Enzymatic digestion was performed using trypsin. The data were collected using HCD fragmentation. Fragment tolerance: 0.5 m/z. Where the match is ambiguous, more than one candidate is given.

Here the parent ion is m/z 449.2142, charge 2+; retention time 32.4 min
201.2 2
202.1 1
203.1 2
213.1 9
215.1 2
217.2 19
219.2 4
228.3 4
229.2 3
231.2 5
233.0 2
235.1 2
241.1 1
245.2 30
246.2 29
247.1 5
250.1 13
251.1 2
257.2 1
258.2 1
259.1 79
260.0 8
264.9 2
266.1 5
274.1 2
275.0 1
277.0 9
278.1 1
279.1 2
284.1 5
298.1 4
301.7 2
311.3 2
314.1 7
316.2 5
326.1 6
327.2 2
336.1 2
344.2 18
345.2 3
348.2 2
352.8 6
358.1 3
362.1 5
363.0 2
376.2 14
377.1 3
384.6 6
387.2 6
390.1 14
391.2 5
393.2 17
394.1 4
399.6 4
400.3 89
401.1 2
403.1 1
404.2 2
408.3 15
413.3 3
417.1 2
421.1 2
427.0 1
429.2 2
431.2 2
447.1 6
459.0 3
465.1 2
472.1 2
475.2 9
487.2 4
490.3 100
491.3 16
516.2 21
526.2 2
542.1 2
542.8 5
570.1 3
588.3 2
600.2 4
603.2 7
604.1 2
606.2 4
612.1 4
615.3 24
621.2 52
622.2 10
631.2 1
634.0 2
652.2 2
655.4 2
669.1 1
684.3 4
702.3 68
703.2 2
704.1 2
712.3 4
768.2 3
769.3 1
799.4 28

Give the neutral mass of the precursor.
896.414 Da, i.e. (m/z − 1.00728) × 2.

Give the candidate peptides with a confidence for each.
EM[+15.9949]MPFVK
Match probability: 0.98

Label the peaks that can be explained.
490.3 y4
259.1 b2-H2O
621.2 y5
393.2 y3
491.3 y4 M+1
390.1 b3-H2O
376.2 y3-NH3
622.2 y5 M+1
277.0 b2
487.2 b4-H2O
394.1 y3 M+1
377.1 y3-NH3 M+1

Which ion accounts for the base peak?
The ion y4 gives the peak at m/z 490.3; it corresponds to the last 4 residues (PFVK), charge 1+.

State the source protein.
Ketol-acid reductoisomerase (NADP(+)) (ilvC, P37253), residues 322 to 328.

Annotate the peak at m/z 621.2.
The ion observed at m/z 621.2 is y5. It represents the last 5 residues (MPFVK), charge 1+.